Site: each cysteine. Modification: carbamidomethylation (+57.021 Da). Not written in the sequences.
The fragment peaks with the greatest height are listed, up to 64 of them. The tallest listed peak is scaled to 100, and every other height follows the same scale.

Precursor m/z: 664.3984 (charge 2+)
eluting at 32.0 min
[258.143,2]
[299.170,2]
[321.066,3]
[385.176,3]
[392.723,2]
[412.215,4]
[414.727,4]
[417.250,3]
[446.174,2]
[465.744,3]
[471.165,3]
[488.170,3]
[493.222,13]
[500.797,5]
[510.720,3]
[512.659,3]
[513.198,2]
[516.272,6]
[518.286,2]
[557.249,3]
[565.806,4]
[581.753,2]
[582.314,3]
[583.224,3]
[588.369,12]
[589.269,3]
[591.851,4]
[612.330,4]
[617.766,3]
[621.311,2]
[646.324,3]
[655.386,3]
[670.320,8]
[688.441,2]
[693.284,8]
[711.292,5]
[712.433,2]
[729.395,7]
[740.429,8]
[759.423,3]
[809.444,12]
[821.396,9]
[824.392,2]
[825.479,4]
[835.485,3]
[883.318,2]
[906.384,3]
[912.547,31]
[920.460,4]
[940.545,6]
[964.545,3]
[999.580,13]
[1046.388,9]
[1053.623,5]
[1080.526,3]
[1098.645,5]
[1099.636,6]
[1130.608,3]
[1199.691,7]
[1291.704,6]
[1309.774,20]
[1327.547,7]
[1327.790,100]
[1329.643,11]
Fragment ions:
1327.79: parent
912.55: y8
999.58: y9
588.37: y5
809.44: b8-H2O
740.43: b7
1199.69: y11
940.55: b9
1098.65: y10
1053.62: b10
412.22: internal VSPQ
655.39: parent-H2O 2+
712.43: a7
258.14: y2-NH3
Proposed sequence: KTVSPQVSLLQK
Chance of being right: 99%
Formula: C59H106N16O18 | Theoretical neutral mass: 1326.7871 Da | Share of listed intensity explained: 48% | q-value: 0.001 | Precursor neutral mass: 1326.782 Da

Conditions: The proteins underwent trypsin digestion. Measured on timsTOF Pro.